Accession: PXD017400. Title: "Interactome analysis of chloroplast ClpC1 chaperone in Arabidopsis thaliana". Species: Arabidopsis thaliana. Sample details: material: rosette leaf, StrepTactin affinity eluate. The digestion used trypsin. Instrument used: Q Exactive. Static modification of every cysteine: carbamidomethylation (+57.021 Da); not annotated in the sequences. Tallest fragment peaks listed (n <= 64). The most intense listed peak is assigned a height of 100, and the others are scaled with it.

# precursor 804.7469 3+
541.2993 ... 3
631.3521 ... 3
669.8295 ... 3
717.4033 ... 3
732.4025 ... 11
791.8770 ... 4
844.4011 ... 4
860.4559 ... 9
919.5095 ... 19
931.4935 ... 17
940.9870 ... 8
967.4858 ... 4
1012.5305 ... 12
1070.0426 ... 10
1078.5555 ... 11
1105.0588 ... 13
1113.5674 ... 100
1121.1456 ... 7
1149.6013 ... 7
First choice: SVSDADIRKYQAFAQTLQQSR
Confidence: very strong, 99%
Chemical formula: C103H166N32O35 | Explained intensity: 87% | Bonds covered: 11 of 20 | Observed mass: 2411.219 Da
Explained peaks: 631.3521 = y5; 732.4025 = y6; 844.4011 = b8; 860.4559 = y7; 919.5095 = y15^2+; 931.4935 = y8; 1012.5305 = y17^2+; 1070.0426 = y18^2+; 1078.5555 = y9; 1105.0588 = y19-17^2+; 1113.5674 = y19^2+; 1149.6013 = y10